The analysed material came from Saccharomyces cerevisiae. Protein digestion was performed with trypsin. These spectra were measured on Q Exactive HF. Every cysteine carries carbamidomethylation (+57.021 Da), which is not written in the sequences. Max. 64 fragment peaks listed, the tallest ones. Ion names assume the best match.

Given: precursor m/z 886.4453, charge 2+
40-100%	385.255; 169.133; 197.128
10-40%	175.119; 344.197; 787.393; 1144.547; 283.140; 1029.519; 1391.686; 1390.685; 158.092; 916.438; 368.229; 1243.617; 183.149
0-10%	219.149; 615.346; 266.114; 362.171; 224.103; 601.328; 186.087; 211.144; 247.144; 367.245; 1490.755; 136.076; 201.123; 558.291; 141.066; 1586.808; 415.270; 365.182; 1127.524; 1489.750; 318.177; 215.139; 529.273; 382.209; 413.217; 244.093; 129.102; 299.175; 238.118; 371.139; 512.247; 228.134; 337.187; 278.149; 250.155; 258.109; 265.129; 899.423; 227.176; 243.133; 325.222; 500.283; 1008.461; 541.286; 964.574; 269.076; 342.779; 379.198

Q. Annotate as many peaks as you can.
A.
- 158.092: a(2)
- 169.133: int PV-CO
- 175.119: y(1)
- 183.149: int PL-CO
- 186.087: b(2)
- 197.128: int PV
- 211.144: int PL
- 215.139: int LE-CO
- 219.149: int VF-CO
- 243.133: int LE
- 247.144: int VF
- 265.129: b(3)-H2O
- 266.114: b(3)-NH3
- 283.140: b(3)
- 344.197: int PVF
- 362.171: int FVD
- 365.182: b(4)-NH3
- 367.245: y(3)-H2O
- 368.229: y(3)-NH3
- 382.209: b(4)
- 385.255: y(3)
- 500.283: y(4)
- 512.247: b(5)-NH3
- 529.273: b(5)
- 558.291: int PVFVD
- 601.328: y(5)
- 787.393: y(7)
- 916.438: y(8)
- 1029.519: y(9)
- 1127.524: y(10)-NH3
- 1144.547: y(10)
- 1243.617: y(11)
- 1390.685: y(12)
- 1391.686: y(12) iso1
- 1489.750: y(13)
- 1586.808: y(14)

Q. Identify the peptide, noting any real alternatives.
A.
#1 NAPVFVDLEGETDPLR (confident)